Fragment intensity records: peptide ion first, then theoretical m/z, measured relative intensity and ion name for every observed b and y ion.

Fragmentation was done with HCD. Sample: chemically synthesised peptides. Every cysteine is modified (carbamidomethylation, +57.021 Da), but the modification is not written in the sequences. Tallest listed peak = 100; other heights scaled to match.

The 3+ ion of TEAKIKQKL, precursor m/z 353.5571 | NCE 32
516.350=100.0 = y4
629.434=72.6 = y5
260.197=71.6 = y2
414.787=59.1 = y7 2+
231.098=34.8 = b2
388.255=33.9 = y3
132.102=32.3 = y1
379.268=29.8 = y6 2+
757.529=23.4 = y6
479.308=10.5 = y8 2+
464.285=7.0 = b8 2+
543.314=6.5 = b5

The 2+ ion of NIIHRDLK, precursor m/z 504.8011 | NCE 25
749.405=100.0 = b6
260.197=83.2 = y2
781.468=81.4 = y6
668.384=50.0 = y5
391.238=47.0 = y6 2+
228.134=44.8 = b2
147.113=16.7 = y1
862.489=16.6 = b7
341.218=14.5 = b3
447.780=10.9 = y7 2+
531.325=10.9 = y4
431.748=8.9 = b7 2+
375.206=7.5 = b6 2+
478.277=3.4 = b4
334.696=2.5 = y5 2+

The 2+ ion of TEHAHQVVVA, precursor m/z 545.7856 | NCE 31
402.193=100.0 = b7 2+
352.659=56.9 = b6 2+
451.728=48.0 = b8 2+
803.379=37.6 = b7
902.448=33.4 = b8
704.311=23.3 = b6
189.123=20.2 = y2
576.253=9.7 = b5
231.098=3.3 = b2
501.262=3.3 = b9 2+
439.194=3.2 = b4
368.156=2.5 = b3
288.192=1.7 = y3

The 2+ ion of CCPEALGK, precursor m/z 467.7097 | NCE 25
614.351=100.0 = y6
321.069=34.6 = b2
204.134=9.4 = y2
388.255=6.8 = y4
307.679=5.5 = y6 2+
774.381=4.4 = y7
317.218=3.7 = y3
387.694=3.4 = y7 2+
618.201=3.1 = b5
517.298=2.5 = y5
147.113=2.1 = y1
731.285=2.0 = b6
547.164=1.5 = b4
788.307=0.8 = b7
418.121=0.5 = b3

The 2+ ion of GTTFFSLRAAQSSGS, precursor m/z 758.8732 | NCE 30
963.485=100.0 = y10
1110.554=92.4 = y11
1180.611=65.3 = b11
1052.552=52.2 = b10
763.369=38.8 = y8
876.453=32.9 = y9
337.135=31.6 = y4
163.071=30.6 = y2
910.478=27.5 = b8
1257.622=27.1 = y12
981.515=19.2 = b9
465.194=16.2 = y5
407.193=15.6 = b4
1267.643=14.8 = b12
250.103=14.5 = y3
536.231=12.7 = y6
260.124=11.5 = b3
159.076=9.5 = b2
106.050=8.8 = y1
1354.675=6.6 = b13
1358.670=5.3 = y13
607.268=5.0 = y7
634.325=4.2 = b12 2+
554.261=4.0 = b5
590.809=3.8 = b11 2+
526.780=2.9 = b10 2+
629.315=2.7 = y12 2+

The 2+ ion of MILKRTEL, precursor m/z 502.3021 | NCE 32
759.472=100.0 = y6
646.388=39.7 = y5
872.556=20.8 = y7
245.132=19.8 = b2
380.240=16.9 = y6 2+
436.782=11.1 = y7 2+
518.293=9.5 = y4
132.102=2.1 = y1
323.698=2.1 = y5 2+
358.216=0.9 = b3
642.412=0.8 = b5
321.710=0.7 = b5 2+

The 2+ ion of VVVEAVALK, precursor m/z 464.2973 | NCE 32
729.451=100.0 = y7
199.144=58.7 = b2
147.113=33.6 = y1
630.382=29.5 = y6
501.340=19.6 = y5
260.197=15.0 = y2
331.234=12.5 = y3
828.519=10.8 = y8
365.229=4.1 = y7 2+
430.302=4.1 = y4
298.213=2.9 = b3
597.361=2.9 = b6
498.292=2.0 = b5

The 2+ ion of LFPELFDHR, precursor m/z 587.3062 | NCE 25
457.230=100.0 = y7 2+
913.453=21.8 = y7
312.178=9.0 = y2
261.160=7.1 = b2
530.764=6.1 = y8 2+
687.357=4.6 = y5
574.273=3.2 = y4
816.400=2.1 = y6
427.205=0.9 = y3
175.119=0.7 = y1
487.255=0.7 = b4
600.339=0.5 = b5
408.704=0.5 = y6 2+
862.435=0.2 = b7
344.182=0.2 = y5 2+
358.213=0.2 = b3
747.408=0.2 = b6
1060.521=0.1 = y8
999.493=0.1 = b8

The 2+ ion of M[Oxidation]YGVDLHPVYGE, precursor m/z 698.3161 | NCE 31
564.266=100.0 = y5
311.106=84.2 = b2
368.145=68.7 = y3
1085.526=44.8 = y10
205.082=39.1 = y2
148.060=34.8 = y1
929.419=28.5 = b8
929.436=28.5 = y8
1028.487=16.4 = b9
1028.505=16.4 = y9
832.366=15.7 = b7
814.409=15.5 = y7
695.307=15.2 = b6
701.325=14.6 = y6
416.687=11.1 = b7 2+
1248.572=10.9 = b11
1248.589=10.9 = y11
582.223=7.8 = b5
467.196=7.6 = b4
514.747=7.3 = b9 2+
514.756=7.3 = y9 2+
1191.550=2.1 = b10
624.790=1.0 = b11 2+
624.798=1.0 = y11 2+